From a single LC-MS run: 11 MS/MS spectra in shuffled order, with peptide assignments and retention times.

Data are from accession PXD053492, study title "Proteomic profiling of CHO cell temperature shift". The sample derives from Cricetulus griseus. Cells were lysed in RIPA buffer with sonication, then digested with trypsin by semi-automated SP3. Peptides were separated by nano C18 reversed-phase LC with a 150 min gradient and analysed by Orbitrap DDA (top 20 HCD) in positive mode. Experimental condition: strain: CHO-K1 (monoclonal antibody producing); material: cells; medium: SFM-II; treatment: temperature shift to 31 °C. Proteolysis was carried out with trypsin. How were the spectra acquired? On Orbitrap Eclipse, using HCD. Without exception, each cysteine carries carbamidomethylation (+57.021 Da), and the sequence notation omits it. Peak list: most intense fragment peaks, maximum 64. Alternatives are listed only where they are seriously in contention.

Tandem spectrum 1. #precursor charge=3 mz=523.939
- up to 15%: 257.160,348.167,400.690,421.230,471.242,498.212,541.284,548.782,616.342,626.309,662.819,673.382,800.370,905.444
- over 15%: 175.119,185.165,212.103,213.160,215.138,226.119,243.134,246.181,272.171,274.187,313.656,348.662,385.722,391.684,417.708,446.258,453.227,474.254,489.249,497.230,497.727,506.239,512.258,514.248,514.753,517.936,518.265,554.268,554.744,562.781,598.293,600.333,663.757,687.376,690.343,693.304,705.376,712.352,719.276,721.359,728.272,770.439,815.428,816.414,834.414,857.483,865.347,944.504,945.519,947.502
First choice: KGTAMHSSPNLAEVK, 99%
Explained peaks: 246.181 y(2), 446.258 y(4), 673.382 y(6), 770.439 y(7), 385.722 y(7)++, 857.483 y(8), 944.504 y(9), 541.284 y(10)++, 721.359 y(14)++, 489.249 b(5), 626.309 b(6), 313.656 b(6)++, 800.370 b(8), 400.690 b(8)++, 506.239 b(10)++, 562.781 b(11)++, 598.293 b(12)++, 662.819 b(13)++, 712.352 b(14)++, 471.242 b(5)-H2O, 348.167 b(7)-H2O++, 348.662 b(7)-NH3++, 391.684 b(8)-H2O++, 497.230 b(10)-H2O++, 497.727 b(10)-NH3++, 554.268 b(11)-NH3++, 517.936 prec-H2O+++, 518.265 prec-NH3+++, 212.103 int. PN
Elution time: 28.7 minutes

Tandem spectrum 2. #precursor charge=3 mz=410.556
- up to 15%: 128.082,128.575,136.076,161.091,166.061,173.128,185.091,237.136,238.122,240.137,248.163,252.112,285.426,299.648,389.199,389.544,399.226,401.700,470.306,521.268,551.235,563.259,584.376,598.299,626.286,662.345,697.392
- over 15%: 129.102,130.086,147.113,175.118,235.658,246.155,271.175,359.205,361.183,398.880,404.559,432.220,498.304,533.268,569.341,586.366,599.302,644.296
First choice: IREVAQTADAR, 99%
Explained peaks: 175.118 y(1), 246.155 y(2), 361.183 y(3), 432.220 y(4), 533.268 y(5), 498.304 b(4), 569.341 b(5), 697.392 b(6), 644.296 y(6)-NH3, 470.306 a(4), 404.559 prec-H2O+++
Elution time: 22.6 minutes

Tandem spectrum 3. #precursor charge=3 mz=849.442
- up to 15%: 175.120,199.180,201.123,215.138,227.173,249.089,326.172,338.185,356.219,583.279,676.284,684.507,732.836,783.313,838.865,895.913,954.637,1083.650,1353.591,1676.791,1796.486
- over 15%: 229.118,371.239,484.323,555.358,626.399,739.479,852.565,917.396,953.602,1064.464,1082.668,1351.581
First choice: LLEQGCTDFTADLETILAAIPVR, 99%
Explained peaks: 175.120 y(1), 371.239 y(3), 484.323 y(4), 555.358 y(5), 626.399 y(6), 739.479 y(7), 852.565 y(8), 953.602 y(9), 1082.668 y(10), 227.173 b(2), 356.219 b(3), 917.396 b(8), 1064.464 b(9), 1351.581 b(12), 199.180 a(2), 201.123 int. DL-CO, 215.138 int. TI, 229.118 int. DL
Elution time: 142.4 minutes

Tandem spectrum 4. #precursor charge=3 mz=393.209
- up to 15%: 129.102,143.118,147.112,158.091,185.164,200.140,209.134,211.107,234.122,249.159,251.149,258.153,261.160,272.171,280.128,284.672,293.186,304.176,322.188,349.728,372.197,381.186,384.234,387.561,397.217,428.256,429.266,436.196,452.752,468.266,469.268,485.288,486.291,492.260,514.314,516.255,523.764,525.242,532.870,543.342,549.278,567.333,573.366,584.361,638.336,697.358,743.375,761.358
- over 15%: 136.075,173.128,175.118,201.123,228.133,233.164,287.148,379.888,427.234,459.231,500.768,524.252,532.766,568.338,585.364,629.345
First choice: LFRPDLNM[Oxidation]R, 99%
Explained peaks: 175.118 y(1), 436.196 y(3), 549.278 y(4), 761.358 y(6), 381.186 y(6)++, 459.231 y(7)++, 532.766 y(8)++, 261.160 b(2), 209.134 b(3)++, 514.314 b(4), 629.345 b(5), 158.091 y(1)-NH3, 372.197 y(3)-CH4SO, 697.358 y(6)-CH4SO, 427.234 y(7)-CH4SO++, 500.768 y(8)-CH4SO++, 523.764 y(8)-H2O++, 524.252 y(8)-NH3++, 233.164 a(2), 516.255 int. FRPD
Elution time: 61.0 minutes

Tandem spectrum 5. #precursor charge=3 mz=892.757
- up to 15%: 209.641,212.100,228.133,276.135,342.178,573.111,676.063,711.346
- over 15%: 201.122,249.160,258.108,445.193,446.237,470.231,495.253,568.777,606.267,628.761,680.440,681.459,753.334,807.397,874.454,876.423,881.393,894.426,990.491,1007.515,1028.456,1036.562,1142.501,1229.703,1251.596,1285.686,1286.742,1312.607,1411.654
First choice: NPSGSGPPLSIEDLGLNFQFCPSSR, 98%
Explained peaks: 446.237 y(4), 606.267 y(5), 753.334 y(6), 881.393 y(7), 1028.456 y(8), 1142.501 y(9), 1312.607 y(11), 212.100 b(2), 807.397 b(9), 894.426 b(10), 1007.515 b(11), 1251.596 b(13), 876.423 b(10)-H2O, 990.491 b(11)-NH3, 201.122 int. LS, 228.133 int. LN, 276.135 int. FQ, 445.193 int. SIED
Elution time: 127.0 minutes

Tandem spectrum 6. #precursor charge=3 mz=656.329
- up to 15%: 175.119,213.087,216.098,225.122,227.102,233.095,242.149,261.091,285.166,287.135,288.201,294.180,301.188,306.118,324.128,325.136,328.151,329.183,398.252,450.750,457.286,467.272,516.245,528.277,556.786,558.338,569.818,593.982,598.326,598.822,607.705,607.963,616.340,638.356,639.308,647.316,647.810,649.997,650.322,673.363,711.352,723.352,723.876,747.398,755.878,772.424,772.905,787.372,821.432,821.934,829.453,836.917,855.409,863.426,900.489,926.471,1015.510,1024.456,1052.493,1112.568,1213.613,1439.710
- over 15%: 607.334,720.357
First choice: LQSQAPETPDAGVDTPGKR, 99%
Explained peaks: 175.119 y(1), 457.286 y(4), 558.338 y(5), 673.363 y(6), 772.424 y(7), 829.453 y(8), 900.489 y(9), 450.750 y(9)++, 1015.510 y(10), 1112.568 y(11), 556.786 y(11)++, 1213.613 y(12), 1439.710 y(14), 720.357 y(14)++, 755.878 y(15)++, 863.426 y(17)++, 242.149 b(2), 329.183 b(3), 528.277 b(5), 855.409 b(8), 711.352 y(14)-H2O++, 225.122 b(2)-NH3, 301.188 a(3), 650.322 prec-H2O+++, 287.135 int. SQA, 328.151 int. PET
Elution time: 43.6 minutes

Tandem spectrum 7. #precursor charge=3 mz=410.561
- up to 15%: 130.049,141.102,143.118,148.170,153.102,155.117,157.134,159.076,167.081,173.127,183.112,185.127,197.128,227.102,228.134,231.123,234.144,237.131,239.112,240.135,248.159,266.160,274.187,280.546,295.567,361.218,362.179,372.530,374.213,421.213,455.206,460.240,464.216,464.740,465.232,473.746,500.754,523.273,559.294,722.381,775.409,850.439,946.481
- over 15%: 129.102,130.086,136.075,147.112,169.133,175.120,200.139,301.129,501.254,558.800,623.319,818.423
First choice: IAVQTEKPESK, 99%
Explained peaks: 147.112 y(1), 234.144 y(2), 460.240 y(4), 818.423 y(7), 946.481 y(8), 473.746 y(8)++, 523.273 y(9)++, 558.800 y(10)++, 185.127 b(2), 129.102 y(1)-H2O, 130.086 y(1)-NH3, 464.740 y(8)-H2O++, 465.232 y(8)-NH3++, 157.134 a(2)
Elution time: 23.1 minutes

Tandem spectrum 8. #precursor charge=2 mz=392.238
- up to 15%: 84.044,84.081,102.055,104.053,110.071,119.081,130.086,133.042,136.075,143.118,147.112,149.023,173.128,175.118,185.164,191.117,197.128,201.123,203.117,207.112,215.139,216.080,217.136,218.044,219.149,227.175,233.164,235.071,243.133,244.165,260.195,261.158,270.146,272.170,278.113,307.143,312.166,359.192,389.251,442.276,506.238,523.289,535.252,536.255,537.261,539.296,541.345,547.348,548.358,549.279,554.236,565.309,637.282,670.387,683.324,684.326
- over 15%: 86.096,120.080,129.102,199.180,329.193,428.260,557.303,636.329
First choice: EIVIGPR, 95%
Explained peaks: 175.118 y(1), 272.170 y(2), 329.193 y(3), 442.276 y(4), 541.345 y(5), 243.133 b(2), 312.166 y(3)-NH3, 102.055 a(1), 215.139 a(2), 84.044 immonium E-H2O, 86.096 immonium L/I
Elution time: 49.0 minutes

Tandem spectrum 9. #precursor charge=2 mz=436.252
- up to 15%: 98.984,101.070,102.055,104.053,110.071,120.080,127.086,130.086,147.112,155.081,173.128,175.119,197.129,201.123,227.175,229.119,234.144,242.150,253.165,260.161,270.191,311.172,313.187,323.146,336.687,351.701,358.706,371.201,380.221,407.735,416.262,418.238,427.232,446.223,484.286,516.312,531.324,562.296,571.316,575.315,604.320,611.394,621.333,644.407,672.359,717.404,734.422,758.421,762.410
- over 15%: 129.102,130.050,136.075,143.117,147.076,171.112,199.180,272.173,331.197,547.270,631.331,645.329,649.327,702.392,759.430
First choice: LIGGDLQR, 85%
Explained peaks: 175.119 y(1), 416.262 y(3), 645.329 y(6), 758.421 y(7), 227.175 b(2), 371.201 y(7)-NH3++, 199.180 a(2), 101.070 immonium Q
Probably mixed in: IRYESLTDPSK (3+), giving 147.112 y(1), 234.144 y(2), 270.191 b(2), 331.197 y(3), 446.223 y(4), 547.270 y(5), 562.296 b(4), 649.327 b(5), 762.410 b(6)
Elution time: 45.0 minutes

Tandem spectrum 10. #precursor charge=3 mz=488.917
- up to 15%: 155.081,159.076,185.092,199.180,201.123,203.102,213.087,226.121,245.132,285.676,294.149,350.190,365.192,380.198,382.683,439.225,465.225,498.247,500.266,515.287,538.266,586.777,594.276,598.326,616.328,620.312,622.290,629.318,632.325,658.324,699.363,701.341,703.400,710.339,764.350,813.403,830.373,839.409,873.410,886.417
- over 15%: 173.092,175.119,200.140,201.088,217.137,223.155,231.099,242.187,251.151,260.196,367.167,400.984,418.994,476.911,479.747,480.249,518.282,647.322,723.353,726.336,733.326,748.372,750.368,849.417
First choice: LKSGETTTEEEIK, 99%
Explained peaks: 260.196 y(2), 518.282 y(4), 647.322 y(5), 748.372 y(6), 849.417 y(7), 242.187 b(2), 515.287 b(5), 616.328 b(6), 500.266 y(4)-H2O, 629.318 y(5)-H2O, 598.326 b(6)-H2O, 699.363 b(7)-H2O, 350.190 b(7)-H2O++, 465.225 b(9)-H2O++, 594.276 b(11)-H2O++
Elution time: 26.9 minutes

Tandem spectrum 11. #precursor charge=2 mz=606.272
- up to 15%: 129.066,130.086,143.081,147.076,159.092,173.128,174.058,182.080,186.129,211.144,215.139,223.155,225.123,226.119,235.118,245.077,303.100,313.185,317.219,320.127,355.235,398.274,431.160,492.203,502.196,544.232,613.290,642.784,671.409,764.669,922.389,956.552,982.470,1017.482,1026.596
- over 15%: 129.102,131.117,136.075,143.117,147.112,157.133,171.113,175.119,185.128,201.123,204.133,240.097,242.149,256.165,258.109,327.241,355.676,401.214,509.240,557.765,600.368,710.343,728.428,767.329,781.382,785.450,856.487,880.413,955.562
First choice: [Acetyl]-MEQAPPDPER, 99%
Explained peaks: 175.119 y(1), 401.214 y(3), 613.290 y(5), 710.343 y(6), 355.676 y(6)++, 781.382 y(7), 174.058 b(1), 303.100 b(2), 431.160 b(3), 502.196 b(4)
Elution time: 61.9 minutes